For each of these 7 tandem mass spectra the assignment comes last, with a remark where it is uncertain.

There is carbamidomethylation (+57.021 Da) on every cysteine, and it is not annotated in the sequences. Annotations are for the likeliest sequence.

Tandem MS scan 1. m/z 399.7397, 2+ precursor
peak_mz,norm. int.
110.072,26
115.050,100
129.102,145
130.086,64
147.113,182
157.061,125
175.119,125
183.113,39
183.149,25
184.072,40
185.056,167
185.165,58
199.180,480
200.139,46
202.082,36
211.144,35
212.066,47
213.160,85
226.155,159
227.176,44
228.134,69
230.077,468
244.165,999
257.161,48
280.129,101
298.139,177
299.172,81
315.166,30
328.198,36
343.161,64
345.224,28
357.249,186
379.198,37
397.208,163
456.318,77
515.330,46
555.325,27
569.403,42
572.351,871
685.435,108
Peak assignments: [(244.17, "y2"), (230.08, "b2"), (357.25, "y3"), (147.11, "y1"), (226.16, "y2-H2O"), (129.10, "y1-H2O"), (456.32, "y4"), (130.09, "y1-NH3"), (343.16, "b3"), (212.07, "b2-H2O"), (569.40, "y5"), (202.08, "a2"), (315.17, "a3")]
Potential peptides:
1. NN[+0.9840]IVIPK (0.50)
2. N[+0.9840]NIVIPK (0.45)

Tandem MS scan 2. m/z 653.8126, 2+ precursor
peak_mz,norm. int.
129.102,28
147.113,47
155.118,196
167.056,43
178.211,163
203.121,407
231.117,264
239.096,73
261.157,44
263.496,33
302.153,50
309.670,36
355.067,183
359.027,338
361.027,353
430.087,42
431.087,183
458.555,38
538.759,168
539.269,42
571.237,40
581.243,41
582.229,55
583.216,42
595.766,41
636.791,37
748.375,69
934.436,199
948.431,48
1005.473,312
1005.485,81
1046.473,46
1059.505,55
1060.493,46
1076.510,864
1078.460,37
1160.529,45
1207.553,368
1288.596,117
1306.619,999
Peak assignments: [(1306.62, "prec"), (1076.51, "y10"), (203.12, "a2"), (1207.55, "y11"), (1005.47, "y9"), (231.12, "b2"), (934.44, "y8"), (538.76, "y10^2"), (302.15, "b3"), (147.11, "y1"), (1046.47, "b10"), (261.16, "y2"), (581.24, "b6"), (595.77, "y11-NH3^2"), (129.10, "y1-H2O")]
Potential peptides:
1. VMAAGEHTINNK, carrying a sodium ion in place of a proton (+21.982 Da) at an undetermined site (0.90)

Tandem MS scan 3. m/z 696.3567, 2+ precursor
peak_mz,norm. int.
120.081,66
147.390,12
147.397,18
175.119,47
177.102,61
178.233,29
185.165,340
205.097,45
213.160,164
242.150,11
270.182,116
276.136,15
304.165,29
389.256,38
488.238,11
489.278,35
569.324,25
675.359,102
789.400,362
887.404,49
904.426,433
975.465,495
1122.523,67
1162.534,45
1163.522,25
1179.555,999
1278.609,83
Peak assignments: [(1179.56, "y10"), (975.47, "y8"), (904.43, "y7"), (789.40, "y6"), (185.17, "a2"), (213.16, "b2"), (270.18, "b3"), (675.36, "y5"), (1122.52, "y9"), (120.08, "immonium F"), (177.10, "internal GF-CO"), (887.40, "y7-NH3"), (175.12, "y1"), (1162.53, "y10-NH3"), (205.10, "internal GF"), (489.28, "y4"), (304.17, "internal VGF"), (276.14, "internal GFA"), (488.24, "y8^2")]
Potential peptides:
1. IVGFAN[+0.9840]NWNSLR (0.98)

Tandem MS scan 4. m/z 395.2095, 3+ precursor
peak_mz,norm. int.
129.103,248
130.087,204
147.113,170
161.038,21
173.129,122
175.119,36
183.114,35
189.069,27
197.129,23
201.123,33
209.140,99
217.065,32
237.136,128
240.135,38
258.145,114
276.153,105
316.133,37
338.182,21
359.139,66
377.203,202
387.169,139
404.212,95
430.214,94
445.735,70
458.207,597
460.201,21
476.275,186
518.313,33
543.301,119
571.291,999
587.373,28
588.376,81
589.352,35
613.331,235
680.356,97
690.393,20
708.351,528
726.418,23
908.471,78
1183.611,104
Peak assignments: [(571.29, "b6"), (458.21, "b5"), (708.35, "b7"), (129.10, "y1-H2O"), (613.33, "y5"), (130.09, "y1-NH3"), (377.20, "y3"), (476.28, "y4"), (147.11, "y1"), (387.17, "b4"), (237.14, "internal HV"), (173.13, "internal VT-CO"), (258.15, "y2-H2O"), (276.15, "y2"), (1183.61, "prec"), (209.14, "internal HV-CO"), (680.36, "a7"), (404.21, "b8^2"), (430.21, "a5"), (908.47, "b9"), (445.74, "b9-H2O^2"), (240.14, "internal S[-18.0106]VA"), (316.13, "b3"), (183.11, "internal VT-H2O"), (201.12, "internal VT"), (217.07, "b2"), (189.07, "a2"), (726.42, "y6"), (338.18, "internal HVT")]
Potential peptides:
1. M[+15.9949]S[-18.0106]VAALHVTEK (0.85)

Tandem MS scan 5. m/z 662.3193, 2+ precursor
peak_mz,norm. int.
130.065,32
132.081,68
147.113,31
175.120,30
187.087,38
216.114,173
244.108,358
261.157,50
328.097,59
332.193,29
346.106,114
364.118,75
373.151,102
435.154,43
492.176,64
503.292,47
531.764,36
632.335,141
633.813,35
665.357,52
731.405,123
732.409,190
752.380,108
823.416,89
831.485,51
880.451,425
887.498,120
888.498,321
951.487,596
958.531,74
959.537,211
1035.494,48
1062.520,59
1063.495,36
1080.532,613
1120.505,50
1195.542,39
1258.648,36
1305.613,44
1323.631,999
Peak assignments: nothing assigned
Potential peptides: unidentified

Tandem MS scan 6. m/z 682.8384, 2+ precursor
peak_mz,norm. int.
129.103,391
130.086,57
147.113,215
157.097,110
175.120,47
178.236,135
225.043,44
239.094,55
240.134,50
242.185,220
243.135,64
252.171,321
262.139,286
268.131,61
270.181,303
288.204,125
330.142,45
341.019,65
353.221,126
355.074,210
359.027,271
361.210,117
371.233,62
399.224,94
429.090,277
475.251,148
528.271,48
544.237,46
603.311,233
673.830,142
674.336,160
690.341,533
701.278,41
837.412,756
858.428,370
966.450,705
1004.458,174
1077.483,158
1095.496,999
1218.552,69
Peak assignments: [(1095.50, "y10"), (837.41, "y8"), (966.45, "y9"), (690.34, "y7"), (129.10, "a1"), (252.17, "b2-H2O"), (270.18, "b2"), (262.14, "y2"), (603.31, "y6"), (242.19, "a2"), (147.11, "y1"), (1004.46, "b9"), (674.34, "prec-NH3^2"), (1077.48, "y10-H2O"), (475.25, "y4"), (673.83, "prec-H2O^2"), (361.21, "y3"), (157.10, "b1"), (399.22, "b3"), (1218.55, "b11"), (243.14, "internal IE"), (371.23, "a3"), (130.09, "y1-NH3"), (528.27, "b4"), (330.14, "internal SGAN")]
Potential peptides:
1. [+27.9949]-KIEEFSGANVDK (0.90)

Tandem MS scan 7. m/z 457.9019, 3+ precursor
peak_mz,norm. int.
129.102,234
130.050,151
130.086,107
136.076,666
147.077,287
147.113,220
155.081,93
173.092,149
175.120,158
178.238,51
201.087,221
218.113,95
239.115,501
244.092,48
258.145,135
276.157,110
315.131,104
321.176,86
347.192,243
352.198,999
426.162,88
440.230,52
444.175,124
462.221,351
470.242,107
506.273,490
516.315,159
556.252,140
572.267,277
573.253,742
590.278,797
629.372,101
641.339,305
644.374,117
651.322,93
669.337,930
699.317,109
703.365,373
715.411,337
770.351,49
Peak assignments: [(352.20, "b3"), (669.34, "b6"), (590.28, "y5"), (573.25, "y5-NH3"), (136.08, "immonium Y"), (239.12, "b2"), (506.27, "b5"), (703.37, "y6"), (462.22, "y4"), (641.34, "a6"), (572.27, "y5-H2O"), (347.19, "y3"), (129.10, "y1-H2O"), (201.09, "internal AE"), (147.11, "y1"), (173.09, "internal AE-CO"), (258.15, "y2-H2O"), (444.18, "internal QN[+0.9840]AE"), (276.16, "y2"), (130.09, "y1-NH3"), (315.13, "internal QN[+0.9840]A"), (155.08, "internal PG"), (651.32, "b6-H2O"), (244.09, "internal QN[+0.9840]")]
Potential peptides:
1. THLPGYIQN[+0.9840]AEK (0.99)

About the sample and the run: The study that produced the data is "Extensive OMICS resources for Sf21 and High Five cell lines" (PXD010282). The study's record names Spodoptera frugiperda and Trichoplusia ni. Proteolysis was carried out with trypsin. These are deconvoluted peaks, so an ion of higher charge, the precursor included, can appear at its 1+ m/z.